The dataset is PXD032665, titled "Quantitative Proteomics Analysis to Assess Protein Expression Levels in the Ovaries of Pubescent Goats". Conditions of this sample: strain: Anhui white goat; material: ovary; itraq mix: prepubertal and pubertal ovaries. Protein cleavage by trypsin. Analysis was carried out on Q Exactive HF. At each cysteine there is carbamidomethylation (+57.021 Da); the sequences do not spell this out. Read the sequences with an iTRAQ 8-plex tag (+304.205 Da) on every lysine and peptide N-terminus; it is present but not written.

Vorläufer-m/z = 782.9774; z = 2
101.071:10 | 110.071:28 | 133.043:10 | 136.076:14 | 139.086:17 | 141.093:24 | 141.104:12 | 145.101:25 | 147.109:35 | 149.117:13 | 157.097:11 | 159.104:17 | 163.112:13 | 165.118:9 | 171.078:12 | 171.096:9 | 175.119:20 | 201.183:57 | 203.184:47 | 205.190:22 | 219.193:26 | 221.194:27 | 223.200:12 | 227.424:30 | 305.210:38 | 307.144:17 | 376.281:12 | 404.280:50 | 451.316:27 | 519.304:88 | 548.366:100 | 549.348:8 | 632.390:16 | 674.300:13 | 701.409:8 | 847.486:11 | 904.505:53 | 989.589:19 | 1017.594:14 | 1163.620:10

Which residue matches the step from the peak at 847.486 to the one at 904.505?
Peak-to-peak difference 57.019; matches glycine (G), residue mass 57.021.

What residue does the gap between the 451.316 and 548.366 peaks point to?
Between the peaks lies a gap of 97.050, matching proline (P), for which the residue mass is 97.053.

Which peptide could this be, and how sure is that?
VDISQGIPK
Confidence: very strong
Also possible: none in contention

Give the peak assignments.
101.07 -> Q immonium, 305.21 -> tag ion, 376.28 -> a(1), 404.28 -> b(1), 451.32 -> y(1), 519.30 -> b(2), 548.37 -> y(2), 632.39 -> b(3), 701.41 -> b(4)-H2O, 847.49 -> b(5), 904.51 -> b(6), 989.59 -> a(7), 1017.59 -> b(7)

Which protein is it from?
60S ribosomal export protein NMD3 (NMD3, A0A452ET23), residues 40 to 48; it is shared, with other genes numbering 4.

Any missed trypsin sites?
There are none.

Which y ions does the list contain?
y1 and y2.